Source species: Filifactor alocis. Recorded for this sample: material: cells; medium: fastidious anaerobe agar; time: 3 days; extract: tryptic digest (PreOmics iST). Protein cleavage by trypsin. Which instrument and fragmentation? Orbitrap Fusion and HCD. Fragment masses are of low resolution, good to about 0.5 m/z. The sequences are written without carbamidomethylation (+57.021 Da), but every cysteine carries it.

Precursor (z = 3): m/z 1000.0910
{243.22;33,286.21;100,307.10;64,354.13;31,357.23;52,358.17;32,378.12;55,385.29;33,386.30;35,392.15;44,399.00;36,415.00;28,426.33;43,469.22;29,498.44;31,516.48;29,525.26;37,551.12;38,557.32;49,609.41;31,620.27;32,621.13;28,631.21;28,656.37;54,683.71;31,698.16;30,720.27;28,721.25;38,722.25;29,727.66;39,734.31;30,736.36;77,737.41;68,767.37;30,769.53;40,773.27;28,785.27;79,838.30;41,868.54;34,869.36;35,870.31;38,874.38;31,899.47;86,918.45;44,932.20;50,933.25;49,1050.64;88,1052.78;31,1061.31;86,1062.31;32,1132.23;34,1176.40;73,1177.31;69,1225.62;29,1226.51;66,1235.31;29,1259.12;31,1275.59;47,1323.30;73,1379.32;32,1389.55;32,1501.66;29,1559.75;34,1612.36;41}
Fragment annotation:
286.21,b3
307.10,y2
385.29,b4
551.12,y4
656.37,b7
698.16,y5
769.53,b8
785.27,y6
838.30,b16 2+
932.20,y7
1061.31,y8
1062.31,y8 M+1
1176.40,y9
1177.31,y9 M+1
1275.59,b12
1323.30,y10
Sequence: VADVLSALEDFDIESAM(ox)DEFSM(ox)EDCK [0.99]
Molecular formula: C125H192N28O51S3
Intensity explained: 33%
Protein match: DUF1877 domain-containing protein (HMPREF0389_01157, D6GSS0)
Location: 95-120
Species: Filifactor alocis
Order taken from the database: V1-D3, L5-A7, E9-D12, I13-A16, E23-D24, C25-K26